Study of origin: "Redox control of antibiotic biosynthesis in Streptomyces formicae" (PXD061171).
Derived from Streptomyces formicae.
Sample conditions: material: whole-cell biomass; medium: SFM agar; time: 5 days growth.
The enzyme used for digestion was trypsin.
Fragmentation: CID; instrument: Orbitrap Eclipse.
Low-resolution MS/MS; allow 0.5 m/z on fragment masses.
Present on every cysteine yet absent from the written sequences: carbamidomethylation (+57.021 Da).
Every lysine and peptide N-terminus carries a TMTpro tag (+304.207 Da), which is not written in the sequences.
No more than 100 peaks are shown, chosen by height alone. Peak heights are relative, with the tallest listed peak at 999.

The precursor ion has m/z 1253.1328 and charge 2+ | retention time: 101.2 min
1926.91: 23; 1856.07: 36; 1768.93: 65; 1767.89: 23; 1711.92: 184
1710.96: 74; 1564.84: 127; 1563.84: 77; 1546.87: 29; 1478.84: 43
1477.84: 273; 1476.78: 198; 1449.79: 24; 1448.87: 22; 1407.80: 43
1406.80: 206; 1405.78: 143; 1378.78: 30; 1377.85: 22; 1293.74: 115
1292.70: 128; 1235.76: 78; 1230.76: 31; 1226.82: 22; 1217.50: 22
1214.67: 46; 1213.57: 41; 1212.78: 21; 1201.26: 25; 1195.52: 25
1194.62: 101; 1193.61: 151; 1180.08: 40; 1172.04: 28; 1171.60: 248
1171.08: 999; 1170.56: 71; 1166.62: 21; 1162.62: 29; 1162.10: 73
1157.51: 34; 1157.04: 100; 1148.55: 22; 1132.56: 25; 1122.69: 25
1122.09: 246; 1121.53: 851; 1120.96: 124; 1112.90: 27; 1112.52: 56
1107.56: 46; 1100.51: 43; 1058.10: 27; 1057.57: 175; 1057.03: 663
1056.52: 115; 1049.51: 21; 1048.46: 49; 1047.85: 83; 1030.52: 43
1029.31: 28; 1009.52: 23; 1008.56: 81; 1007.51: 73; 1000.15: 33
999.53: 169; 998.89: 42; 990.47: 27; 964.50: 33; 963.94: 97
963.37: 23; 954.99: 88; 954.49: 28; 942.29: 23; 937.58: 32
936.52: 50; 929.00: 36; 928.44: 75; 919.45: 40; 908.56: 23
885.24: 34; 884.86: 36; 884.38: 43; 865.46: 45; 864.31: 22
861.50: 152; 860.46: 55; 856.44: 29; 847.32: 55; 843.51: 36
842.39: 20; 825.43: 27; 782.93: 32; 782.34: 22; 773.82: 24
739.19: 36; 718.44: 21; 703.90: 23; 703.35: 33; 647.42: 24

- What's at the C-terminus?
  That is phenylalanine (F).

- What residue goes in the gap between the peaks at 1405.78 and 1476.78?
  Gap: 71.00 | Match: alanine (A) | Residue mass: 71.04

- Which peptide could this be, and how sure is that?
  QREFAAGEVLASFGSAADEVF - 99%

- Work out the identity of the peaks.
  718.44 is b_3, 865.46 is b_4, 908.56 is a_5, 919.45 is b_5-NH3, 936.52 is b_5, 937.58 is b_5 13C, 942.29 is y_9, 990.47 is b_6-NH3, 1007.51 is b_6, 1029.31 is y_10, 1057.03 is b_18²⁺, 1100.51 is y_11, 1121.53 is b_19²⁺, 1171.08 is b_20²⁺, 1193.61 is b_8, 1194.62 is b_8 13C, 1213.57 is y_12, 1292.70 is b_9, 1293.74 is b_9 13C, 1405.78 is b_10, 1476.78 is b_11, 1546.87 is b_12-NH3, 1563.84 is b_12, 1710.96 is b_13, 1767.89 is b_14